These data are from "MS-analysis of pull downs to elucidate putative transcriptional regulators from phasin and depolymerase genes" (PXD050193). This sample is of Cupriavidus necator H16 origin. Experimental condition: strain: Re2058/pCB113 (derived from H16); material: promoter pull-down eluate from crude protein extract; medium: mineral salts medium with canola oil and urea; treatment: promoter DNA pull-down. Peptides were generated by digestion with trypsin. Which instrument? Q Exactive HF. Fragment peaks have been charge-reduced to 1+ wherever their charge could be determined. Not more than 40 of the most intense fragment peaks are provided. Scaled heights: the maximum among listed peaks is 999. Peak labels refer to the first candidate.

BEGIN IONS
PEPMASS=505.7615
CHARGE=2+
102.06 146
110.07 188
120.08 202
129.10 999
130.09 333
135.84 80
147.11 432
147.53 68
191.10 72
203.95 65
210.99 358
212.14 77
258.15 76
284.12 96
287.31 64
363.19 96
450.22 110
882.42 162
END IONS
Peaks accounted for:
102.06	imm(E)
120.08	imm(F)
129.10	y1-H2O
130.09	y1-NH3
147.11	y1
258.15	y2-H2O
284.12	b3-NH3
363.19	y3
450.22	y4
882.42	y8
Leading candidate: KGDIFSSEK (confident, 99%)
Modified residues: none | Monoisotopic mass: 1009.5080 Da | Precursor error: +0.4 ppm | Explained intensity: 73% | Cleavages seen: 4 of 8 | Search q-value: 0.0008 | Species: Cupriavidus necator | Neutral mass: 1009.508 Da